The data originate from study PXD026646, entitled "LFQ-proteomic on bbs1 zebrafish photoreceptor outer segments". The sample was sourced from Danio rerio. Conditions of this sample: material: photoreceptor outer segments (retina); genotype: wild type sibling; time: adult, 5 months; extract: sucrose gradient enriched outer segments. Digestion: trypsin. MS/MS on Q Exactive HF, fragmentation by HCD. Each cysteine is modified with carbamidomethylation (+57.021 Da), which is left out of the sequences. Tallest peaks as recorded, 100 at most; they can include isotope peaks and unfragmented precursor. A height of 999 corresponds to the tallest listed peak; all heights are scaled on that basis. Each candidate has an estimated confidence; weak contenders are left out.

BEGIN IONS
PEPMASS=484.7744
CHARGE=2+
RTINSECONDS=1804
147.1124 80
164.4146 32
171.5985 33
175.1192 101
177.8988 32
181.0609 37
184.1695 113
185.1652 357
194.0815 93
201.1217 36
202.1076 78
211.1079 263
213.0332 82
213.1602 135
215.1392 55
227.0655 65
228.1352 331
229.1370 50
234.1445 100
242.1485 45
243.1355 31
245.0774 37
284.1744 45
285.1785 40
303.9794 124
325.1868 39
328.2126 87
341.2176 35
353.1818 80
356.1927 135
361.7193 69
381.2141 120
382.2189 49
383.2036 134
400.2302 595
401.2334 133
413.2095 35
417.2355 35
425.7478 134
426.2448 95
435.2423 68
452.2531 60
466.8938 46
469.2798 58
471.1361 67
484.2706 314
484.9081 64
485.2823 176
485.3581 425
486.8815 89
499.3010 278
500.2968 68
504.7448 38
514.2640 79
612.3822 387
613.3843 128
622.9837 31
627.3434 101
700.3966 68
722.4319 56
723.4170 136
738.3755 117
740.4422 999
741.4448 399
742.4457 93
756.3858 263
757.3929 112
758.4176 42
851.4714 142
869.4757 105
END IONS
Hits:
- VLELTEHK 0.99
Modifications: none
Molecular formula: C43H73N11O14
Monoisotopic mass: 967.5338 Da
Mass error: +0.4 ppm
Bond coverage: 7 of 7
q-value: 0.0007
Protein match: Heterogeneous nuclear ribonucleoprotein D-like isoform X1 (hnrnpdl, A0AC58GJC7)
Location: 87-94
Order not shown by the fragments: none
Peak assignments: 147.1124: y(1) | 284.1744: y(2) | 413.2095: y(3) | 514.2640: y(4) | 627.3434: y(5) | 756.3858: y(6) | 869.4757: y(7) | 435.2423: y(7)²⁺ | 213.1602: b(2) | 738.3755: y(6)-H2O | 851.4714: y(7)-H2O | 185.1652: a(2) | 757.3929: y(6) 13C